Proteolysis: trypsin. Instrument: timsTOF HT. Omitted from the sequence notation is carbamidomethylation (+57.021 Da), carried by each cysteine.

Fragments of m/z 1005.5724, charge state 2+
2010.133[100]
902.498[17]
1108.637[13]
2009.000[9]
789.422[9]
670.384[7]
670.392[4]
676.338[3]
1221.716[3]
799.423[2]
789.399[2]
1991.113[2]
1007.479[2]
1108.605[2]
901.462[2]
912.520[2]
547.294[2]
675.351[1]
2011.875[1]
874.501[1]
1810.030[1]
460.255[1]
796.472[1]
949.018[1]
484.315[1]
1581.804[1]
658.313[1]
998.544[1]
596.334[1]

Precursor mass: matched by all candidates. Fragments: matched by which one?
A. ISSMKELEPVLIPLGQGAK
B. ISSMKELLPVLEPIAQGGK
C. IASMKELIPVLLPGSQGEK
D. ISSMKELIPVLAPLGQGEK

ISSMKELLPVLEPIAQGGK, option B. b and y ions matched to peaks: 9 for A, 13 for B, 1 for C and 11 for D.

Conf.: 0.99
Fragment annotation: [(2010.13, "parent"), (902.50, "b8"), (1108.64, "y11"), (789.42, "b7"), (670.39, "y7"), (676.34, "b6"), (1221.72, "y12"), (799.42, "y8"), (912.52, "y9"), (547.29, "b5"), (1810.03, "y17"), (460.26, "y5"), (796.47, "y15(2+)"), (949.02, "y18(2+)"), (484.32, "int(KELL)"), (658.31, "b6-H2O")]